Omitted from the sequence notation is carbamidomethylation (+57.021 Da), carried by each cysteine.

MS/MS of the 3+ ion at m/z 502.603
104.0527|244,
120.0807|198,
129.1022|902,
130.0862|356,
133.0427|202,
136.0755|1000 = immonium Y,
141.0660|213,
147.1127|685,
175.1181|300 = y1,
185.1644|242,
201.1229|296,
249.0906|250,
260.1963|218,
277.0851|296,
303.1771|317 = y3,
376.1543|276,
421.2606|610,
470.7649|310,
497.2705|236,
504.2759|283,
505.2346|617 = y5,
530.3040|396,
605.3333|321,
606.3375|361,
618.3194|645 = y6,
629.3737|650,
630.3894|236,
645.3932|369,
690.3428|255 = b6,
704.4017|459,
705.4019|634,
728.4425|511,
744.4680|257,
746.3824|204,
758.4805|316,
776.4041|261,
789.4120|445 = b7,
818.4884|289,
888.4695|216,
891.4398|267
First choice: SPKVYDVVISDGAR
Assignment confidence: 90%
Not ruled out: none
Mods: none
Formula: C66H108N18O22
Intensity explained: 24%
Cleavages seen: 6 of 13
Taxon: Bacteroides intestinalis
Measured neutral mass: 1504.787 Da
Order taken from the database: S1-D6, S10-D11, G12-A13

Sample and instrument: Digestion of the proteins employed trypsin. Which instrument and fragmentation? Orbitrap Exploris 480 and HCD.